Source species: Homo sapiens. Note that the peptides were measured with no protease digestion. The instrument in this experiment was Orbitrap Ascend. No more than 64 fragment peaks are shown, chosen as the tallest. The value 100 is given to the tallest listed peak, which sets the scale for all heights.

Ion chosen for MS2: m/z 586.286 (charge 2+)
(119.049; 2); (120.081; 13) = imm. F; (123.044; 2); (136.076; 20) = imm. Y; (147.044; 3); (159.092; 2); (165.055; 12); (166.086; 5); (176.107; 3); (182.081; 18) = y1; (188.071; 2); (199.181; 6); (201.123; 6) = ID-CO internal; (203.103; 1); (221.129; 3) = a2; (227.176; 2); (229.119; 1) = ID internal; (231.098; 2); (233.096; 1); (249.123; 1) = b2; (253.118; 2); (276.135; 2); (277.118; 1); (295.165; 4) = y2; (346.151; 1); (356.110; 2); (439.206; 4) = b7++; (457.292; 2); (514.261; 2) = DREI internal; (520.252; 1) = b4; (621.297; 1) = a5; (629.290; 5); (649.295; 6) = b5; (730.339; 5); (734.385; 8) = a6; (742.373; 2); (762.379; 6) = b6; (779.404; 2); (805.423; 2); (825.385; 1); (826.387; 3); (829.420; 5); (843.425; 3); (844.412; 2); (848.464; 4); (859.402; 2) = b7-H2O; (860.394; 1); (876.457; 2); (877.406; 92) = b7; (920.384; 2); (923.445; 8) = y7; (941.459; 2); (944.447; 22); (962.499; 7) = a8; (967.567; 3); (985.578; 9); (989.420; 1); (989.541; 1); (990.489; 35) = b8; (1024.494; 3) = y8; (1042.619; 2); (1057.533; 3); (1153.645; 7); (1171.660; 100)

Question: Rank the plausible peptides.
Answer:
1) FTDREIDLY (prob. 99%)

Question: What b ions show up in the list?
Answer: b2, b4, b5, b6, b7 and b8.

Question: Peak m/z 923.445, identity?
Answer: For m/z 923.445, the assignment is y7: the last 7 residues (DREIDLY), charge 1+.

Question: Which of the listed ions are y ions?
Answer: y1, y2, y7 and y8.